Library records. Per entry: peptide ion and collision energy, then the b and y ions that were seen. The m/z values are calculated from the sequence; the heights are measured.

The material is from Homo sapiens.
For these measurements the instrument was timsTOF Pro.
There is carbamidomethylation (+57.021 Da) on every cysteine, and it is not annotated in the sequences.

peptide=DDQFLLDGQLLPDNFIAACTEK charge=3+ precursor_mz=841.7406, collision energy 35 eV
231.061 62 b2
359.120 43 b3
377.203 48 y3
396.700 61 y7^2+
506.188 54 b4
537.234 58 y4
584.769 54 y10^2+
608.271 100 y5
619.272 46 b5
633.295 81 y11^2+
679.308 88 y6
689.837 38 y12^2+
732.356 60 b6
792.392 54 y7
838.919 89 y15^2+
847.383 44 b7
904.405 34 b8
952.975 24 y17^2+
1009.517 36 y18^2+
1032.463 44 b9
1053.503 10 y9
1145.547 39 b10
1168.530 24 y10
1258.631 23 b11
1265.583 40 y11
1378.667 19 y12
1491.751 38 y13

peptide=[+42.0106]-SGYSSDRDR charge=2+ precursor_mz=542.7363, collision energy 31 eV
290.146 72 y2
350.135 84 b3
437.167 66 b4
446.247 53 y3
524.199 14 b5
561.274 31 y4
648.306 96 y5
735.338 67 y6
795.327 100 b7
898.401 84 y7
910.354 89 b8
955.423 37 y8

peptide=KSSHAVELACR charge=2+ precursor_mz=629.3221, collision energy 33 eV
335.150 96 y2
440.225 96 b4
511.262 64 b5
519.271 36 y4
610.331 82 b6
648.313 54 y5
739.373 31 b7
747.382 30 y6
818.419 37 y7
923.495 100 b9